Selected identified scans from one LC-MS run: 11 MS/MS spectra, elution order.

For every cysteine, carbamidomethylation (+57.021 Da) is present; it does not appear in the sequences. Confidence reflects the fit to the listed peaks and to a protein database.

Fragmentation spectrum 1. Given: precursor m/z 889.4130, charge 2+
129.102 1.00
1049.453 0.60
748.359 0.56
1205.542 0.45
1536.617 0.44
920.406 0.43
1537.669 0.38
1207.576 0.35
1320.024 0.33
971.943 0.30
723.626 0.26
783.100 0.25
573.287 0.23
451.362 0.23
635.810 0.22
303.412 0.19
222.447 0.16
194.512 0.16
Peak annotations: y7 748.36, y9 920.41, y10 1049.45, y12 1205.54, b5 573.29
Sequences that fit: {"LKSEDGVEGDAGETQSR": "highly likely, 90%"}
Monoisotopic mass: 1776.8126 Da; Intensity explained: 35%

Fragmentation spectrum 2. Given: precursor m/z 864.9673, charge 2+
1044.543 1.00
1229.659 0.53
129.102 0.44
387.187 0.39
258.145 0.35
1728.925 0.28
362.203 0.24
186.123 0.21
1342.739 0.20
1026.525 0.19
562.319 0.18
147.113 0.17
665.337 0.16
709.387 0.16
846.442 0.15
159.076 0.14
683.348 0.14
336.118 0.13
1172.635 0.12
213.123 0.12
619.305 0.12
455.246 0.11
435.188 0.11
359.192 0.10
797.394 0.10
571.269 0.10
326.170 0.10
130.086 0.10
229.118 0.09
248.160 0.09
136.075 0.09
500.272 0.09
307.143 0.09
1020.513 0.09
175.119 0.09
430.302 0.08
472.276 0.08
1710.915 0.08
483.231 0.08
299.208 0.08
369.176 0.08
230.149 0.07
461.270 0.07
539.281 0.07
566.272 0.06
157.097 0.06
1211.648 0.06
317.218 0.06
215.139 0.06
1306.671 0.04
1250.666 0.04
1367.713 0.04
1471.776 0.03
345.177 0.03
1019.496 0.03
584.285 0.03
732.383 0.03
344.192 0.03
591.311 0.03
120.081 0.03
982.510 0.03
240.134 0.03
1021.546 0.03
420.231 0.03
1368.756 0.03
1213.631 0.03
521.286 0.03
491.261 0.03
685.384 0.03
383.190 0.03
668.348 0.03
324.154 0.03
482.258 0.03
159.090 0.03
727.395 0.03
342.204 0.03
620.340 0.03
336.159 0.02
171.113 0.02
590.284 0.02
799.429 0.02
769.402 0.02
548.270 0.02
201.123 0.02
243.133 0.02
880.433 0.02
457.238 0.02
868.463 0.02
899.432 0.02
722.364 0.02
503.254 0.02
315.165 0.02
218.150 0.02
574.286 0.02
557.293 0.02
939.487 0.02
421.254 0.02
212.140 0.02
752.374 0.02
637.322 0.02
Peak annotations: y1 147.11, y2 248.16, y3 362.20, y4 461.27, y5 562.32, y6 709.39, y7 846.44, y9 1044.54, y10 1172.64, y11 1229.66, y12 1342.74, y13 1471.78, b2 159.08, b3 258.15, b4 387.19, b5 500.27, b6 557.29, b7 685.38, b13 1367.71, y1-H2O 129.10, y1-NH3 130.09, y3-H2O 344.19, y3-NH3 345.18, y9-H2O 1026.53, y11-H2O 1211.65, y13-H2O(2+) 727.40, b3-H2O 240.13, b4-H2O 369.18, b5-H2O 482.26, b6-H2O 539.28, b12-H2O 1250.67, b14-H2O(2+) 732.38, a3 230.15, a4 359.19, a5 472.28, p 1728.93, int GV 157.10, int LG 171.11, int GK 186.12, int TV 201.12, int EL-CO 215.14, int VE 229.12, int EL 243.13, int LGK 299.21, int TVN 315.17, int VEL 342.20, int PTHF 483.23, int PTHFT 584.29, int PTHFTV 683.35, imm F 120.08
Sequences that fit: {"TGVELGKPTHFTVNTK": "almost certain, 99%"}
Monoisotopic mass: 1727.9206 Da; Intensity explained: 72%

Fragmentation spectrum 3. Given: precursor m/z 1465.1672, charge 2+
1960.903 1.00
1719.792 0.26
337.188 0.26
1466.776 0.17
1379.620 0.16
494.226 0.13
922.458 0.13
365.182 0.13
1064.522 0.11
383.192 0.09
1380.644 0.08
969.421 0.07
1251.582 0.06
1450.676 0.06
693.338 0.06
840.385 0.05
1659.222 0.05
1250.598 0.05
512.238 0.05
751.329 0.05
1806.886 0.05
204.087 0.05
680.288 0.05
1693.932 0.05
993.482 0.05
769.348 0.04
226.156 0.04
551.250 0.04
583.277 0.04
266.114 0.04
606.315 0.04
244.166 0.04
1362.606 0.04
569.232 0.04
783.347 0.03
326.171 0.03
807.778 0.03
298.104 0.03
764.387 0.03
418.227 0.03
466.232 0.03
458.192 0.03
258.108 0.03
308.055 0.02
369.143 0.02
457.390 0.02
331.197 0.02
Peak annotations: y2 244.17, y3 331.20, y4 418.23, y6 606.32, y7 693.34, y8 764.39, y10 922.46, y11 993.48, y12 1064.52, y14 1250.60, y15 1379.62, y16 1450.68, y19 1719.79, y22 1960.90, b4 383.19, b5 512.24, b8 769.35, b9 840.39, b10 969.42, y2-H2O 226.16, y15-NH3 1362.61, b3-H2O 266.11, b4-H2O 365.18, b5-H2O 494.23, b6-H2O 551.25, b7-H2O 680.29, b8-H2O 751.33, int GEA 258.11, int PVE 326.17, int PVEGEA 583.28
Sequences that fit: {"EGPVEGEAAEPGSPTAAEGEAASAASSTSSPK": "almost certain, 99%"}
Monoisotopic mass: 2928.3108 Da; Intensity explained: 74%

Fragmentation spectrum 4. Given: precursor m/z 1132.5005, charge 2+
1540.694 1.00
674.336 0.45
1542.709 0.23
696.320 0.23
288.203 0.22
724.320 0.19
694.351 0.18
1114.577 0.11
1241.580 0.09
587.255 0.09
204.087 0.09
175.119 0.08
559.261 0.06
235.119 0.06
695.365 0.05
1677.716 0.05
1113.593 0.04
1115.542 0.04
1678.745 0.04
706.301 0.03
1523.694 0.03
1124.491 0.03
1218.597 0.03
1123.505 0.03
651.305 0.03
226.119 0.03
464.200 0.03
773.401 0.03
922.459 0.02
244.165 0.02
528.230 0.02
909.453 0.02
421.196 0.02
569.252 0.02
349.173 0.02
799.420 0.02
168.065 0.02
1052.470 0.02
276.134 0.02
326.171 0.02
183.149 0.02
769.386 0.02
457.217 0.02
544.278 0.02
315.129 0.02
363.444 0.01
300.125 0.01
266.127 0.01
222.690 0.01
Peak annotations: y1 175.12, y5 694.35, y7 922.46, y10 1241.58, y13 1540.69, b2 276.13, b5 587.26, b6 724.32, b6-H2O 706.30, a5 559.26, a6 696.32, p-H2O(2+) 1123.51, int HP 235.12
Sequences that fit: {"FQSSHHPSDMTSLDQYVER": "highly likely, 90%"}
Monoisotopic mass: 2262.9964 Da; Intensity explained: 53%; Protein: Endoplasmin (JEQ12_014739, A0A6P3TF14); Position in protein: 512-530; Taxon: Ovis aries

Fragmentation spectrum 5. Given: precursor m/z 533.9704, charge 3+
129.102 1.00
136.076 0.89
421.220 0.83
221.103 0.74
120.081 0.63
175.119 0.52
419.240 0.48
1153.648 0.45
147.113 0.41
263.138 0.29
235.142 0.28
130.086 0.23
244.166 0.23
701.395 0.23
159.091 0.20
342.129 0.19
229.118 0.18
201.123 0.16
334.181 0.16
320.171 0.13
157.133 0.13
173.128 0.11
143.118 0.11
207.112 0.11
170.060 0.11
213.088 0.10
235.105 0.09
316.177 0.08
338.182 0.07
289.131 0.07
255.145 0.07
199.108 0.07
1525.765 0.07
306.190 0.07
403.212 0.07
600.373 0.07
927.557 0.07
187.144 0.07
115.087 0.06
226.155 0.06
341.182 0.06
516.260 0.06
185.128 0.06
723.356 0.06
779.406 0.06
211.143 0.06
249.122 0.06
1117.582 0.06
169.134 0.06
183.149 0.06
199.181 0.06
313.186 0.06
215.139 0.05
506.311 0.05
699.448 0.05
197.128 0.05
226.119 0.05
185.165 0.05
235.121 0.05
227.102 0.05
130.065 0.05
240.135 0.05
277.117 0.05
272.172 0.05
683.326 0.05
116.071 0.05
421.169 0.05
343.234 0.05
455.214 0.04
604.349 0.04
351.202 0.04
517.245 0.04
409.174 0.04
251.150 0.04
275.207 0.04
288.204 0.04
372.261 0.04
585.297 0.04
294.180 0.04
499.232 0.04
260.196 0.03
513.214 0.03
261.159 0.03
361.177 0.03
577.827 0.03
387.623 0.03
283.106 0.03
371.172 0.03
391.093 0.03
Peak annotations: y1 147.11, y2 244.17, y3 372.26, y5 600.37, y6 699.45, y8 927.56, y10 1153.65, b2 263.14, b3 334.18, y1-H2O 129.10, y1-NH3 130.09, y2-H2O 226.16, a2 235.14, int PED 342.13, int LPED 455.21, int PEDLVE 683.33, imm Y 136.08
Sequences that fit: {"VYALPEDLVEVKPK": "almost certain, 99%"}
Monoisotopic mass: 1598.8920 Da; Intensity explained: 37%

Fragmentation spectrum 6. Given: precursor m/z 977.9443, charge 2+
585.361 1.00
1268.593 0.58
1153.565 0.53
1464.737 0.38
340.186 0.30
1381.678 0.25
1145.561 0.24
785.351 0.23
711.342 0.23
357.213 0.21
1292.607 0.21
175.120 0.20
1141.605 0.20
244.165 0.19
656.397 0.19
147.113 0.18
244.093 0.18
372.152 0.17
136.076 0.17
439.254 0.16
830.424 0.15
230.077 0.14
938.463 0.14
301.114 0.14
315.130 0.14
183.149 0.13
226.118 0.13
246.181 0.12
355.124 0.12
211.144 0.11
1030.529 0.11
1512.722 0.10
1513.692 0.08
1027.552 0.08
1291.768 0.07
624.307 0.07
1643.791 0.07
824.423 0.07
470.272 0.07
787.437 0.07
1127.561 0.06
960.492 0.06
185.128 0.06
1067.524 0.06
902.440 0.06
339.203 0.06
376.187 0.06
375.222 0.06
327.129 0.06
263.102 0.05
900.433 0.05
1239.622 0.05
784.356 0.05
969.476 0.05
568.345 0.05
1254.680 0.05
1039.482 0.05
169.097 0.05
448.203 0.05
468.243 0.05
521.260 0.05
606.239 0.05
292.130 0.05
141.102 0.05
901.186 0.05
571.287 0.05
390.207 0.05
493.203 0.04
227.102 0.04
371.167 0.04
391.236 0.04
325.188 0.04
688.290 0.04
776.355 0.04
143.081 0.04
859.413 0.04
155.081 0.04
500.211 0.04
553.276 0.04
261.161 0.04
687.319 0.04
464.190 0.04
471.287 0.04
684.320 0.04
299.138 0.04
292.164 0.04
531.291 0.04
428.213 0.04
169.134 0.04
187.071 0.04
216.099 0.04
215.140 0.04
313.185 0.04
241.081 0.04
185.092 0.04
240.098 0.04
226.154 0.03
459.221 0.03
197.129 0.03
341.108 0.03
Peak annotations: y1 147.11, y2 246.18, y3 375.22, y5 585.36, y6 656.40, y7 787.44, y9 1030.53, y10 1145.56, y11 1292.61, y13 1512.72, b2 143.08, b4 372.15, b6 500.21, y3-H2O 357.21, y4-NH3 471.29, b3-NH3 240.10, b4-NH3 355.12, int DAG 244.09, int AGY 292.13, int AND 301.11, int PIE 340.19, int PIEV 439.25, imm Y 136.08
Sequences that fit: {"AANDAGYFDNEMAPIEVK": "almost certain, 99%"}
Monoisotopic mass: 1953.8778 Da; Intensity explained: 37%
Likely also present: LAQDFLDSQNLSAYNTR (2+), giving y1 175.12, b2 185.13, b3 313.19, y3 390.21, b4 428.21, y4 553.28, y5 624.31, y6 711.34, y7 824.42, y8 938.46, y10 1153.57, y11 1268.59, y12 1381.68

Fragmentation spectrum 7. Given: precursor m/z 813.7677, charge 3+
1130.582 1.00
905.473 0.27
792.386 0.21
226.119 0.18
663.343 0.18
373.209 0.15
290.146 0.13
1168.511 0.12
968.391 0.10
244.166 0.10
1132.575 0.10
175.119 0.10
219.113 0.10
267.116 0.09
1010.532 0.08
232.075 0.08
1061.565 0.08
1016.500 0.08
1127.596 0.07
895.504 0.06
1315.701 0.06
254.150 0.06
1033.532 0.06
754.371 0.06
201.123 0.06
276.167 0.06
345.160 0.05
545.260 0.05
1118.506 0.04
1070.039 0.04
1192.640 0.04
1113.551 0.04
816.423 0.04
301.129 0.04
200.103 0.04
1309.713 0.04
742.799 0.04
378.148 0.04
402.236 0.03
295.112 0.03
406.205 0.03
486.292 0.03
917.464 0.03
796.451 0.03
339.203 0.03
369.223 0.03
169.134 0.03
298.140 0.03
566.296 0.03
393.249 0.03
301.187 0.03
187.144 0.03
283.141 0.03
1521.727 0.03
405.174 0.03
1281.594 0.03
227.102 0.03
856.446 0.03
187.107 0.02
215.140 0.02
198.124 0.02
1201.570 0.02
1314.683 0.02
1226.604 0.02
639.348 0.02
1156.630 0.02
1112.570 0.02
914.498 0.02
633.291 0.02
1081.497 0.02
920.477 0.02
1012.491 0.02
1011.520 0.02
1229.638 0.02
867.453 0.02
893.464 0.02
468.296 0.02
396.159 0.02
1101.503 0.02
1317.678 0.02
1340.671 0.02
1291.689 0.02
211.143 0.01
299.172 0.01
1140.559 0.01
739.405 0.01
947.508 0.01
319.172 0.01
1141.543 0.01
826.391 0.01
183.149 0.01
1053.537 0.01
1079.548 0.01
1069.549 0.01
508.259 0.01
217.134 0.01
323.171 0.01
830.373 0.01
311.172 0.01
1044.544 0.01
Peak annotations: y1 175.12, y3 319.17, y4 406.21, y7 663.34, y8 792.39, y9 905.47, y10 1033.53, y11 1130.58, y12 1229.64, b8 739.41, b10 895.50, b11 1010.53, b14 1309.71, y7-H2O(2+) 323.17, y10-NH3 1016.50, y10-H2O(2+) 508.26, y11-H2O 1112.57, y11-NH3 1113.55, b13-H2O 1192.64, b14-H2O 1291.69, int SV 187.11, int PQ-CO 198.12, int SL 201.12, int PQ 226.12, int PQG 283.14, int PQI 339.20
Sequences that fit: {"GAKPQGSLGVDISVPQIEGSISGSR": "almost certain, 99%"}
Monoisotopic mass: 2438.2765 Da; Intensity explained: 49%

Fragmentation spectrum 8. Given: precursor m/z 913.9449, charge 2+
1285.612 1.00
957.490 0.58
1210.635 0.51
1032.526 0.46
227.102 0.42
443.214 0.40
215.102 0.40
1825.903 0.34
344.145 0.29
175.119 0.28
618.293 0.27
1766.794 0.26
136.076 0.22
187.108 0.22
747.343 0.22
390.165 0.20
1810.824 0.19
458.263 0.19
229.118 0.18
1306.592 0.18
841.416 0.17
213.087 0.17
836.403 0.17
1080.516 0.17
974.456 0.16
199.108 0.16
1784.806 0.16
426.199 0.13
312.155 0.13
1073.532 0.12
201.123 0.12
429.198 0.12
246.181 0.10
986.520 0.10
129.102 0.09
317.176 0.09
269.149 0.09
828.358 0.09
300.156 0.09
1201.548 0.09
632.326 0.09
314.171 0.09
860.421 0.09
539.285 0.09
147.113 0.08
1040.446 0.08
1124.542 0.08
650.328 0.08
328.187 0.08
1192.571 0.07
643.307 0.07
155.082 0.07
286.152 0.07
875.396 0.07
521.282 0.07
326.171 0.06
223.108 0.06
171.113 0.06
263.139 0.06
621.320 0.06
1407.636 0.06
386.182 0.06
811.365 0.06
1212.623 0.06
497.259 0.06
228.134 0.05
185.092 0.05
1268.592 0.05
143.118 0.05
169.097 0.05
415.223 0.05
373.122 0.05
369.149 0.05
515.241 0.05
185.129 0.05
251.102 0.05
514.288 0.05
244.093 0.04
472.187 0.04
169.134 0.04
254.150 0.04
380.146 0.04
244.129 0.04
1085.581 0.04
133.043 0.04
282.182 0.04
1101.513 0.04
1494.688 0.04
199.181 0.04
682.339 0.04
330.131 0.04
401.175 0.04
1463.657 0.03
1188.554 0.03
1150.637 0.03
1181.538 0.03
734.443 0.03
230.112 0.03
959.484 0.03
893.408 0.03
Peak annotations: y1 147.11, y2 246.18, y4 458.26, y5 618.29, y6 747.34, y7 860.42, y8 974.46, y9 1073.53, y10 1188.55, y11 1285.61, y11(2+) 643.31, b2 215.10, b3 328.19, b4 443.21, y1-H2O 129.10, y11-NH3 1268.59, b6-H2O 621.32, b11-NH3 1192.57, a2 187.11, a4 415.22, int DVP 312.16, int DID 344.15, int PDVN 426.20, int CPDV 472.19, int PDVNI 539.29, imm C(cam) 133.04
Sequences that fit: {"VDIDVPDVNIECPDVK": "almost certain, 99%"}
Monoisotopic mass: 1825.8768 Da; Intensity explained: 36%

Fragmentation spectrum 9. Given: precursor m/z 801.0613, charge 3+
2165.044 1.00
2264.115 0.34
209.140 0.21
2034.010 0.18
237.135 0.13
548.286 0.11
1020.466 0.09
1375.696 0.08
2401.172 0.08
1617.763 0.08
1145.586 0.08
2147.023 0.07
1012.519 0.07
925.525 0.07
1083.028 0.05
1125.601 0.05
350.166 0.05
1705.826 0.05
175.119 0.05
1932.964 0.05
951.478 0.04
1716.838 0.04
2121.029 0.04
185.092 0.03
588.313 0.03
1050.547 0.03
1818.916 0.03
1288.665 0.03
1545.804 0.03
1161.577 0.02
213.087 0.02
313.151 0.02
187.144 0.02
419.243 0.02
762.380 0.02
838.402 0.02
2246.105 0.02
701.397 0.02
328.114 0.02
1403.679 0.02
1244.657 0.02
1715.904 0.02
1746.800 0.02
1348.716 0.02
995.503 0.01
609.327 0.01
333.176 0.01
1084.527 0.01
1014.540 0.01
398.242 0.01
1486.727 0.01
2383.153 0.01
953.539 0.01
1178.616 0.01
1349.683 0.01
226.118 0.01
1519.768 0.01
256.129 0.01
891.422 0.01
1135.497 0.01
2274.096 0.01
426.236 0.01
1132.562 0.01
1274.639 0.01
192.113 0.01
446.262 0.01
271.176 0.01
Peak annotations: y1 175.12, y5 588.31, y6 701.40, y9 1012.52, y10 1125.60, y11 1288.67, y12 1375.70, y14 1545.80, y16 1715.90, b2 213.09, b3 328.11, a2 185.09, p 2401.17
Sequences that fit: {"DPDQTEGLGLSYLSSHIANVER": "highly likely, 90%"}
Monoisotopic mass: 2400.1557 Da; Intensity explained: 14%

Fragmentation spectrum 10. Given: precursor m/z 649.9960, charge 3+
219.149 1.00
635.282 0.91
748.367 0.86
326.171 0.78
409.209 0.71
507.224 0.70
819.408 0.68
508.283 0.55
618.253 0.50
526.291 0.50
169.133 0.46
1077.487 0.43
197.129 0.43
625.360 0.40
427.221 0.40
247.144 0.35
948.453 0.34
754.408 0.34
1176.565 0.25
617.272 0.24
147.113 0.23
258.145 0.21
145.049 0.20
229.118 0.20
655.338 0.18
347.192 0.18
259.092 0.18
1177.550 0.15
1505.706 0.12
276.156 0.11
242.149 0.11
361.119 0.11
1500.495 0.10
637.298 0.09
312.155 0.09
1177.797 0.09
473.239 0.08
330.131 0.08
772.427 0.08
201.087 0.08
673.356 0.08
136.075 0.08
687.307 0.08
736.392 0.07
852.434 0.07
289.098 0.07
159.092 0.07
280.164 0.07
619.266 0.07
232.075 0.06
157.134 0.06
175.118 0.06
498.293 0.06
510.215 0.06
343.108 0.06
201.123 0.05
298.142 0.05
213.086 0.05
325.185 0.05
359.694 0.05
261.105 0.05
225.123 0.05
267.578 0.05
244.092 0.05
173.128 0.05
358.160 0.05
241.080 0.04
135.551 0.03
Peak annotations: y1 147.11, y2 276.16, y3 347.19, y4 507.22, y5 635.28, y6 748.37, y7 819.41, y8 948.45, y9 1077.49, y10 1176.57, y13 1505.71, b2 247.14, b6 673.36, b7 772.43, y2-H2O 258.15, y5-H2O 617.27, y5-NH3 618.25, b6-H2O 655.34, b7-H2O 754.41, a2 219.15, int PV-CO 169.13, int TV-CO 173.13, int PV 197.13, int EA 201.09, int TV 201.12, int VE 229.12, int CA 232.08, int EE-H2O 241.08, int IQ 242.15, int EE 259.09, int QC 289.10, int PVE 326.17, int EEA 330.13, int CAE-H2O 343.11, int VEE 358.16, int CAE 361.12, int PVET 427.22, int FPVE 473.24, int PVETV 526.29, int PVETVV 625.36
Sequences that fit: {"VFPVETVVEEAIQCAEK": "almost certain, 99%"}
Monoisotopic mass: 1946.9659 Da; Intensity explained: 79%; Protein: Enoyl-CoA hydratase, mitochondrial (JEQ12_011796, A0A6P7DD85); Position in protein: 212-228; Taxon: Ovis aries

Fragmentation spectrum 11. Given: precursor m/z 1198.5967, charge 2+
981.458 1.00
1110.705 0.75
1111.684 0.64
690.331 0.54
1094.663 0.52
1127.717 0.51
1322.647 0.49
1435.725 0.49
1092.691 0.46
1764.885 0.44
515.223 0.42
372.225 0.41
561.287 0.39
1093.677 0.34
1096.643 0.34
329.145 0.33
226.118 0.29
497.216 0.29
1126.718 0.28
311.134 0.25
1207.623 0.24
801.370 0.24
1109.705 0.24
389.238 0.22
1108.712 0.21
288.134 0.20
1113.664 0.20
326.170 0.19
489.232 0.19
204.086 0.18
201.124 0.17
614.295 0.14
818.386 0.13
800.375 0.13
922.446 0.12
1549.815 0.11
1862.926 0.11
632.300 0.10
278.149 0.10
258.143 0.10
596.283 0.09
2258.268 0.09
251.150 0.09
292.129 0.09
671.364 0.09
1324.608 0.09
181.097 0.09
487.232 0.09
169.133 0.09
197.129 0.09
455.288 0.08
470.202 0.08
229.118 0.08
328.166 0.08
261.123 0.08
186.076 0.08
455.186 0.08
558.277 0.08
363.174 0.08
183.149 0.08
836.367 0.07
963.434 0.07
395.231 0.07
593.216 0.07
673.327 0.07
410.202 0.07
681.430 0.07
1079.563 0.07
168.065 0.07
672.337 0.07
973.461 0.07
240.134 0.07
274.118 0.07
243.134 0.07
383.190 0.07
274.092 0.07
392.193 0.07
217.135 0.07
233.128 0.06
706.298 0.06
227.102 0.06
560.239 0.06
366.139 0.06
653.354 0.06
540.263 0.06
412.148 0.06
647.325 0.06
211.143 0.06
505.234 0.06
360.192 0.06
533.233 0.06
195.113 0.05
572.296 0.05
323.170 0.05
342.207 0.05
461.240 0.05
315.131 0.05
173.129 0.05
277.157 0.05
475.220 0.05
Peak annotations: y3 389.24, y5 561.29, y6 690.33, y7 818.39, y8 981.46, y10 1207.62, y11 1322.65, y12 1435.73, y15 1764.89, b5 533.23, b6 632.30, y2-H2O 258.14, y4-NH3 487.23, y7-H2O 800.38, y7-NH3 801.37, y8-H2O 963.43, b4-H2O 329.15, b5-H2O 515.22, b6-H2O 614.30, int QEG 315.13, int ILDL 455.29
Sequences that fit: {"SGTTWVSEILDLIYQEGDLEK": "almost certain, 99%"}
Monoisotopic mass: 2395.1795 Da; Intensity explained: 35%

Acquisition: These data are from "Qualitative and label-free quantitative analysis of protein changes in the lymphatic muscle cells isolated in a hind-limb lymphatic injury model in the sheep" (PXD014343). Sampled organism(s): Ovis aries. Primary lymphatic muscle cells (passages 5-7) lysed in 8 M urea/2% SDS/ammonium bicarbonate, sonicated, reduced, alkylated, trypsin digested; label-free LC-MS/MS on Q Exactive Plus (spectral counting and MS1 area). The digest was prepared with trypsin.